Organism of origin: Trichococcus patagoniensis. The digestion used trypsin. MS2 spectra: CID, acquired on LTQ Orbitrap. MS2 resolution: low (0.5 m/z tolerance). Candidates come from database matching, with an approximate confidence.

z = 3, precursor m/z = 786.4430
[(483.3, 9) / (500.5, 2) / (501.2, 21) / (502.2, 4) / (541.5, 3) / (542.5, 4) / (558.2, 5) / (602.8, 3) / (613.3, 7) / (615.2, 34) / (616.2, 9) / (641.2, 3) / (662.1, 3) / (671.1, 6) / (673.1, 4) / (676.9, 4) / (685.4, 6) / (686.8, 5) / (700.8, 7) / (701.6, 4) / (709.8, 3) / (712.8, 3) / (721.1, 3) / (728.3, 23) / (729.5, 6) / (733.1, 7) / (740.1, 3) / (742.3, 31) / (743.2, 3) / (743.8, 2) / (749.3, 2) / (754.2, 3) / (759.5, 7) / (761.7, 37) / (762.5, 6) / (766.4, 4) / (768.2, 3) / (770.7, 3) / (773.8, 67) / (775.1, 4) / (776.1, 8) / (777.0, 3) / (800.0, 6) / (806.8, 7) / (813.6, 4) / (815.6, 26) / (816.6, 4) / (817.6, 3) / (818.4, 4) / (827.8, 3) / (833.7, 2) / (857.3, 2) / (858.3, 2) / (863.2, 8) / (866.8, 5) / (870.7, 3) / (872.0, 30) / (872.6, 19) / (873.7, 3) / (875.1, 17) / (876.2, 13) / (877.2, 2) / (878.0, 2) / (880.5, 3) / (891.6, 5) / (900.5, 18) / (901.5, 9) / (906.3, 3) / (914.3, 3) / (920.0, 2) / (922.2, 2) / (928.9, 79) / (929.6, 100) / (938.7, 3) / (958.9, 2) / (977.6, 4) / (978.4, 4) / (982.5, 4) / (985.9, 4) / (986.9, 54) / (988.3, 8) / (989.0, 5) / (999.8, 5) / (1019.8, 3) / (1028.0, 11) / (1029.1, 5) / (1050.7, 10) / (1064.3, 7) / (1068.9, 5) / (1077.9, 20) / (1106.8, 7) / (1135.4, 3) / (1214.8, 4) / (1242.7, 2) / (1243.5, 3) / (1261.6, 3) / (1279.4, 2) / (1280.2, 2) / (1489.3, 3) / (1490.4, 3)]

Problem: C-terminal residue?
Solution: K = lysine.

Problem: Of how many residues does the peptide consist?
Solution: The peptide has 23 residues.

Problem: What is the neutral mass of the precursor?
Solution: In daltons, 2356.307, from (m/z − 1.00728) × 3.

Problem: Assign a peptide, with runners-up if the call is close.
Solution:
1. SGLKDPNRPIGSFLFLGPTGVGK: very high

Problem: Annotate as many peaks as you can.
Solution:
ion	m/z
b9++ or b5-H2O	483.3
b5	501.2
b5 M+1	502.2
y6	558.2
y7	615.2
y7 M+1	616.2
y8	728.3
b14++	742.3
b15++	815.6
b16++	872.0
y9	875.1
b17++	900.5
y18++	928.9
y19++	986.9
b20++	1028.0
y20++	1050.7
b21++	1077.9

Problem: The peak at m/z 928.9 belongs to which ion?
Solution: m/z 928.9: y18++, the last 18 residues (PNRPIGSFLFLGPTGVGK), charge 2+.

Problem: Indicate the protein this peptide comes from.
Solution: ATP-dependent Clp protease ATP-binding subunit ClpC (C8U37_12244, A0A2T5IC84), residues 536 to 558.

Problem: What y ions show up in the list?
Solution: y6, y7, y8, y9, y18, y19 and y20.

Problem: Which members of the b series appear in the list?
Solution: b5, b14, b15, b16, b17, b20 and b21.